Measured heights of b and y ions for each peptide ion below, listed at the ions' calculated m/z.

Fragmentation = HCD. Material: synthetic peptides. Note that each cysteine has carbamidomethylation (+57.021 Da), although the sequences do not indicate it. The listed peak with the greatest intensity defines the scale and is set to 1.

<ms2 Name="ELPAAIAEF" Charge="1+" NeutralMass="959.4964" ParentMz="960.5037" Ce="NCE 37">
<mz>166.086 243.134 295.129 340.187 366.166 411.224 482.261 595.345 718.377</mz>
<intensity>0.112 0.593 0.052 0.330 0.026 0.374 1.000 0.101 0.028</intensity>
<ann>"y1" "b2" "y2" "b3" "y3" "b4" "b5" "b6" "y7"</ann>
</ms2>

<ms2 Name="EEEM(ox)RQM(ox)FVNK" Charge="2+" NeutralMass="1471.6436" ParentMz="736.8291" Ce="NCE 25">
<mz>147.113 259.092 261.156 360.224 483.686 507.293 543.265 557.221 606.755 607.786 654.328 663.776 672.308 691.272 782.387 819.330 938.488 966.366 1113.434 1212.502 1326.545</mz>
<intensity>0.298 0.067 1.000 0.244 0.056 0.177 0.319 0.169 0.125 0.337 0.052 0.179 0.280 0.046 0.038 0.103 0.049 0.184 0.179 0.671 0.244</intensity>
<ann>"y1" "b2" "y2" "y3" "b7^2" "y4" "y8^2" "b8^2" "b9^2" "y9^2" "y5" "b10^2" "y10^2" "b5" "y6" "b6" "y7" "b7" "b8" "b9" "b10"</ann>
</ms2>

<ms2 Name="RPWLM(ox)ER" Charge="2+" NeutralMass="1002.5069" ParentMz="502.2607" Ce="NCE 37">
<mz>175.119 254.161 304.162 350.684 424.210 440.240 451.197 553.325 564.281 700.360 750.360 829.403 847.413</mz>
<intensity>1.000 0.216 0.147 0.012 0.128 0.183 0.020 0.300 0.071 0.074 0.078 0.075 0.173</intensity>
<ann>"y1" "b2" "y2" "b5^2" "y6^2" "b3" "y3" "b4" "y4" "b5" "y5" "b6" "y6"</ann>
</ms2>

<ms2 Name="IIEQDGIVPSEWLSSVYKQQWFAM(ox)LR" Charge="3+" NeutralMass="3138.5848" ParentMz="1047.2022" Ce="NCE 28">
<mz>175.119 227.175 288.203 356.218 484.277 599.304 653.344 656.325 769.409 839.423 868.477 967.482 980.001 1088.038 1095.540 1136.565 1186.099 1223.635 1242.641 1271.152 1328.665 1386.699 1392.694 1457.216 1659.831</mz>
<intensity>0.023 0.214 0.016 0.069 0.038 0.070 0.030 0.103 0.083 0.037 0.064 0.025 0.034 0.024 0.050 1.000 0.441 0.034 0.046 0.170 0.173 0.043 0.075 0.090 0.035</intensity>
<ann>"y1" "b2" "y2" "b3" "b4" "b5" "y5" "b6" "b7" "y6" "b8" "y7" "y15^2" "y17^2" "y8" "y18^2" "y19^2" "y9" "y20^2" "y21^2" "y22^2" "y10" "y23^2" "y24^2" "y13"</ann>
</ms2>

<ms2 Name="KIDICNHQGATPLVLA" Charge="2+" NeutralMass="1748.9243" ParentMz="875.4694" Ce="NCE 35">
<mz>203.139 242.186 302.207 357.213 470.297 505.248 512.344 533.759 569.277 619.801 630.328 668.327 724.869 744.371 774.404 830.946 881.430 1009.488 1066.510 1137.547 1238.595 1448.731</mz>
<intensity>0.498 0.173 0.107 0.306 0.161 0.207 0.295 0.302 0.670 0.984 0.092 0.604 1.000 0.080 0.319 0.037 0.327 0.235 0.124 0.258 0.310 0.040</intensity>
<ann>"y2" "b2" "y3" "b3" "b4" "b8^2" "y5" "b9^2" "b10^2" "b11^2" "b5" "b12^2" "b13^2" "b6" "b14^2" "b15^2" "b7" "b8" "b9" "b10" "b11" "b13"</ann>
</ms2>

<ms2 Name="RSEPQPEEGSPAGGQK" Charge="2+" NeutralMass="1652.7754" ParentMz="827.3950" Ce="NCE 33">
<mz>147.113 244.140 275.171 332.193 373.183 389.214 460.251 470.236 477.220 505.731 549.247 557.304 597.773 598.294 633.291 641.307 644.336 661.802 690.313 695.347 701.358 754.342 824.390 830.400 953.432 959.443 1010.454 1056.496 1097.486 1194.539 1265.576 1281.607 1322.597 1379.619 1497.682 1507.677</mz>
<intensity>0.269 0.064 0.102 0.249 0.559 0.480 0.082 0.059 0.022 0.031 0.037 0.893 0.029 1.000 0.035 0.017 0.126 0.022 0.037 0.036 0.328 0.038 0.301 0.163 0.361 0.032 0.161 0.499 0.848 0.019 0.329 0.258 0.230 0.308 0.038 0.240</intensity>
<ann>"y1" "b2" "y2" "y3" "b3" "y4" "y5" "b4" "b8^2" "b9^2" "b10^2" "y6" "b11^2" "b5" "b12^2" "y13^2" "y7" "b13^2" "b14^2" "b6" "y8" "b15^2" "b7" "y9" "b8" "y10" "b9" "y11" "b10" "b11" "b12" "y13" "b13" "b14" "y15" "b15"</ann>
</ms2>

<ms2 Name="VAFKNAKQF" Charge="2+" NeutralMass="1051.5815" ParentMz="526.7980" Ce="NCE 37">
<mz>166.086 171.113 294.145 318.181 368.211 422.240 441.745 477.264 493.277 560.319 607.320 631.356 735.415 759.451 882.483 953.520</mz>
<intensity>0.710 1.000 0.286 0.148 0.229 0.271 0.140 0.162 0.182 0.150 0.339 0.248 0.522 0.255 0.259 0.124</intensity>
<ann>"y1" "b2" "y2" "b3" "y6^2" "y3" "y7^2" "y8^2" "y4" "b5" "y5" "b6" "y6" "b7" "y7" "y8"</ann>
</ms2>

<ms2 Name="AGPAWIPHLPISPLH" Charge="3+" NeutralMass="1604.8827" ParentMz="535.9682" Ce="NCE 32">
<mz>129.066 156.077 226.119 269.161 297.156 332.195 366.214 388.737 453.246 457.266 483.235 505.793 562.335 566.330 596.319 655.374 663.382 690.893 776.466 830.431 913.525 943.515 1010.578</mz>
<intensity>0.091 0.542 0.206 0.130 0.071 0.270 0.347 0.023 0.221 0.083 0.037 0.505 0.105 0.098 0.024 0.050 1.000 0.102 0.193 0.021 0.047 0.016 0.331</intensity>
<ann>"b2" "y1" "b3" "y2" "b4" "y6^2" "y3" "y7^2" "y4" "y8^2" "b5" "y9^2" "y10^2" "y5" "b6" "y11^2" "y6" "y12^2" "y7" "b8" "y8" "b9" "y9"</ann>
</ms2>

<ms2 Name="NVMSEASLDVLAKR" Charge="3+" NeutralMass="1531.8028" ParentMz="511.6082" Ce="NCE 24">
<mz>175.119 214.119 293.705 303.214 345.159 351.219 374.251 407.761 432.191 451.277 486.795 551.317 586.404 594.833 660.353 701.430 709.887 814.515 901.547 972.584 1101.626 1188.658</mz>
<intensity>0.011 0.159 0.004 0.007 0.029 0.003 0.015 0.003 0.003 0.020 0.059 0.070 0.022 0.307 1.000 0.037 0.022 0.022 0.029 0.023 0.006 0.003</intensity>
<ann>"y1" "b2" "y5^2" "y2" "b3" "y6^2" "y3" "y7^2" "b4" "y8^2" "y9^2" "y10^2" "y5" "y11^2" "y12^2" "y6" "y13^2" "y7" "y8" "y9" "y10" "y11"</ann>
</ms2>

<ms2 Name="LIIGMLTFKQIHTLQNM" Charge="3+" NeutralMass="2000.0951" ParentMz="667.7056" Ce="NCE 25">
<mz>150.058 227.175 264.101 340.259 392.160 606.292 737.398 743.350 748.937 802.918 831.429 869.508 887.971 926.529 944.513</mz>
<intensity>0.082 0.483 0.052 0.033 0.044 0.037 0.061 0.068 0.035 0.034 0.273 0.100 1.000 0.124 0.098</intensity>
<ann>"y1" "b2" "y2" "b3" "y3" "y5" "y12^2" "y6" "b13^2" "y13^2" "y14^2" "b15^2" "y15^2" "b16^2" "y16^2"</ann>
</ms2>